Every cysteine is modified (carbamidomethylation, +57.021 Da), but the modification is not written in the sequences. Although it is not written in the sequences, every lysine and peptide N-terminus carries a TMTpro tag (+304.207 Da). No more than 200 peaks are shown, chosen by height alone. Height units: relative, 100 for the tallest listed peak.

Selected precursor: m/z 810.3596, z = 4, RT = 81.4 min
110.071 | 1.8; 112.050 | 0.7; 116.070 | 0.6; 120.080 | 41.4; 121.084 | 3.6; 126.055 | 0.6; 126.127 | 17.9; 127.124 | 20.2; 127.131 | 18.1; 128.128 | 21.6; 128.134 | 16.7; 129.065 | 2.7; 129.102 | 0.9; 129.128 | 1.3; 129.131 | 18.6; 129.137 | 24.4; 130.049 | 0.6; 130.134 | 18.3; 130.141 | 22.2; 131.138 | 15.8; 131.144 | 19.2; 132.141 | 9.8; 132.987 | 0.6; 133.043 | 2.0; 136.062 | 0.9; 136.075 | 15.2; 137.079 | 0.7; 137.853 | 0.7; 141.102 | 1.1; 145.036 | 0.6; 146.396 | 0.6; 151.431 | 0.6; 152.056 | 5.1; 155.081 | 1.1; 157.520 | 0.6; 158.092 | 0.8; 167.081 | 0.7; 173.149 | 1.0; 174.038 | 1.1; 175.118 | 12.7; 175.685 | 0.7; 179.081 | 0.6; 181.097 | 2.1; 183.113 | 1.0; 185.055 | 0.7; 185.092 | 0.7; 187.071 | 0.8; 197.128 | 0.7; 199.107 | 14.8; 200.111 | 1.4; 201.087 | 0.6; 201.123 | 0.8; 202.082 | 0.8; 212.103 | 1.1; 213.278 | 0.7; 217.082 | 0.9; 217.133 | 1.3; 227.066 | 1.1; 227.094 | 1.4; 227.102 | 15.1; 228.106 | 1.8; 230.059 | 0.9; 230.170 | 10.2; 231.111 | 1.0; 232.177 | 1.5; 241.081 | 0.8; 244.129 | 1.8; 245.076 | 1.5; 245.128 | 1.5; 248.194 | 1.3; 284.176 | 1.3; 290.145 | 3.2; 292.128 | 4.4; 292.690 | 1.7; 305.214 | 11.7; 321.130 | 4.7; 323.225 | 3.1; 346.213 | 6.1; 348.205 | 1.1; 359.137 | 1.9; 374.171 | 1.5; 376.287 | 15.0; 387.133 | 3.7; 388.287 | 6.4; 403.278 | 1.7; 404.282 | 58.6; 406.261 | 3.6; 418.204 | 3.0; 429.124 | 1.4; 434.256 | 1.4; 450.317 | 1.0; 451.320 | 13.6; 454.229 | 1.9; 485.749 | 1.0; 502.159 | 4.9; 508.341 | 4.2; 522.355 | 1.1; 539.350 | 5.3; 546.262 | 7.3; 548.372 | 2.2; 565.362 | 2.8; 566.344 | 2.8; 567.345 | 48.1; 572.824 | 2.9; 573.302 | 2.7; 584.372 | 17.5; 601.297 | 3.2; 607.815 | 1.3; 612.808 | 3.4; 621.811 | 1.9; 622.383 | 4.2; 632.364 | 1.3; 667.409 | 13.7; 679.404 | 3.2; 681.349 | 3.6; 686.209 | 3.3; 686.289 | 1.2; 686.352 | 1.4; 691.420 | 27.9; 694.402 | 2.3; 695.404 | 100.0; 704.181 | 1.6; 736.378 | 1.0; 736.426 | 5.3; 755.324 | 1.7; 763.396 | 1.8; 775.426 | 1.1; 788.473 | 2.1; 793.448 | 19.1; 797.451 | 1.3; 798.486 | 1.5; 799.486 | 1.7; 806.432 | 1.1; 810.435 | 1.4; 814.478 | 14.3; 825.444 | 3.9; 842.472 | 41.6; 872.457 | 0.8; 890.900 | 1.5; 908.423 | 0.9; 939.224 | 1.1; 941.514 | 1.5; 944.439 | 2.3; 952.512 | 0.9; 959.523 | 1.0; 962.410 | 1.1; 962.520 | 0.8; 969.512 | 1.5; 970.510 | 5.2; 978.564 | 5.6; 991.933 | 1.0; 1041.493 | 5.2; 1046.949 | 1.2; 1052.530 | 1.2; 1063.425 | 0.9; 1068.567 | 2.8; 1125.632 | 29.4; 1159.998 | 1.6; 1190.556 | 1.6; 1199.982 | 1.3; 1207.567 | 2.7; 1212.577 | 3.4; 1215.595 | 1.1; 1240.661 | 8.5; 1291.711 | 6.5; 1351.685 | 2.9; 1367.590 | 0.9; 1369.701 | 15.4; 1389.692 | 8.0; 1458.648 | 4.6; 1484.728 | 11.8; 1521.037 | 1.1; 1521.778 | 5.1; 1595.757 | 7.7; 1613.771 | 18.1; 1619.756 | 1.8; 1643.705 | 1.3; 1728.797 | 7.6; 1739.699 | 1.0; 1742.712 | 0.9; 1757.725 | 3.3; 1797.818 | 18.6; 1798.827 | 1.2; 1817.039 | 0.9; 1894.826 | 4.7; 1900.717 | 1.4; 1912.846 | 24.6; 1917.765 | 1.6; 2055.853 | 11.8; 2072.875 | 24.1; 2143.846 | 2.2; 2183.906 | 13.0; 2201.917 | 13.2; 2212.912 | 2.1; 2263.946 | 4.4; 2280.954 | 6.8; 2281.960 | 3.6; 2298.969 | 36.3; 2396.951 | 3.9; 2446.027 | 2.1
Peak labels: [(175.118, "y1 +R"), (290.145, "y2 +D"), (418.204, "y3 +Q"), (546.262, "y4 +Q"), (978.564, "y5 +K"), (1125.632, "y6 +F"), (1240.661, "y7 +D"), (1369.701, "y8 +E"), (1484.728, "y9 +D"), (1613.771, "y10 +E"), (1728.797, "y11 +D"), (2396.951, "y16"), (404.282, "b1 +V"), (567.345, "b2 +Y"), (695.404, "b3 +Q"), (842.472, "b4 +F"), (1068.567, "b6 +PE"), (158.092, "y1-NH3"), (1351.685, "y8-H2O"), (1595.757, "y10-H2O"), (1797.818, "y12-H3PO4"), (1912.846, "y13-H3PO4"), (2072.875, "y14-H3PO4"), (2201.917, "y15-H3PO4"), (2298.969, "y16-H3PO4"), (2446.027, "y17-H3PO4"), (825.444, "b4-NH3"), (376.287, "a1"), (539.350, "a2"), (667.409, "a3"), (814.478, "a4"), (199.107, "internal-PE-CO"), (217.082, "internal-DE-CO"), (217.133, "internal-FP-CO"), (227.066, "internal-DE-H2O"), (227.102, "internal-PE"), (245.076, "internal-DE"), (245.128, "internal-FP"), (292.128, "internal-YQ"), (374.171, "internal-FPE"), (387.133, "internal-PEC"), (502.159, "internal-PECD"), (120.080, "imm(F)"), (133.043, "imm(C(cam))"), (136.075, "imm(Y)"), (305.214, "cleaved tag"), (126.127, "reporter ion"), (127.124, "reporter ion"), (127.131, "reporter ion"), (128.128, "reporter ion"), (128.134, "reporter ion"), (129.128, "reporter ion"), (129.131, "reporter ion"), (129.137, "reporter ion"), (130.134, "reporter ion"), (130.141, "reporter ion"), (131.138, "reporter ion"), (131.144, "reporter ion"), (132.141, "reporter ion"), (121.084, "imm(F) isotope"), (137.079, "imm(Y) isotope"), (200.111, "internal-PE-CO isotope"), (228.106, "internal-PE isotope"), (1798.827, "y12-H3PO4 isotope")]
Rank 1: VYQFPECDS(ph)DEDEDFKQQDR
Conf.: 99%
Modified residues: phosphorylation on S9 | Elemental formula: C123[13C]14H203N30[15N]4O52PS | Precursor error: -0.1 ppm | Share of listed intensity explained: 71% | Bond coverage: 16 of 19 | Measured neutral mass: 3237.409 Da

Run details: The sample was obtained from Mus musculus. Recorded for this sample: material: chondrocytes; extract: phosphopeptide enriched (Fe-NTA); fraction: 03. Digestion of the proteins employed trypsin. Instrument = Orbitrap Fusion Lumos.